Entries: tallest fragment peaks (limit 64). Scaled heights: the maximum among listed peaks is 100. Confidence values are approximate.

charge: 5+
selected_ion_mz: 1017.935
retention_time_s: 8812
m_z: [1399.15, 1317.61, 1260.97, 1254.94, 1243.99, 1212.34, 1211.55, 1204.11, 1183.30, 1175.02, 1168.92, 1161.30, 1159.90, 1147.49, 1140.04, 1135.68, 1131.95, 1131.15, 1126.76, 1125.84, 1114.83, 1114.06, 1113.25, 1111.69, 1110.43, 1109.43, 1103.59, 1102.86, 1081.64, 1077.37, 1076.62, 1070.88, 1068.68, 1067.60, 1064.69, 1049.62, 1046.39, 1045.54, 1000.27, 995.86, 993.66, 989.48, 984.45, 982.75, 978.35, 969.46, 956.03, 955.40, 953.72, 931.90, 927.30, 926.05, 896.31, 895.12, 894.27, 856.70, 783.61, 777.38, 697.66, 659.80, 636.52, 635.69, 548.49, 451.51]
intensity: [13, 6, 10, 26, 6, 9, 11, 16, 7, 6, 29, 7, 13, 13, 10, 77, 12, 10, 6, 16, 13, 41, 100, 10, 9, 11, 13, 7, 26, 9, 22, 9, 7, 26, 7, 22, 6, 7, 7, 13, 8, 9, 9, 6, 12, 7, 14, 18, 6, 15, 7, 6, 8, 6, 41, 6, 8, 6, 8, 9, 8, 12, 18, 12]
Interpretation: [TMTpro]-K[TMTpro]HSDNEAESIADALSSTSNILASEFFEEEK[TMTpro]QESPK[TMTpro] at M+1, fair, 80%
Measured neutral mass: 5084.639 Da (M+1 peak)
Interpreted peaks: [(451.51, "y1"), (548.49, "y2"), (635.69, "y3"), (894.27, "b20(3+)"), (896.31, "b11(2+)"), (931.90, "b21(3+)"), (953.72, "b12(2+)"), (955.40, "b22(3+)"), (984.45, "b23(3+)"), (989.48, "b13(2+)"), (1076.62, "b4 or b25(3+)"), (1111.69, "y13(2+)"), (1147.49, "y14(2+)"), (1183.30, "b17(2+)"), (1211.55, "b28(3+)"), (1317.61, "y17(2+)")]

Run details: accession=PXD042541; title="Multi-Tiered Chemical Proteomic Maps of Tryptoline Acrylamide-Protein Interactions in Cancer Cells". The sample was prepared from Homo sapiens. Experimental condition: strain: Ramos; material: cells. The proteins were cleaved with trypsin. Fragmented using CID. Fragment m/z values are accurate only to about 0.5.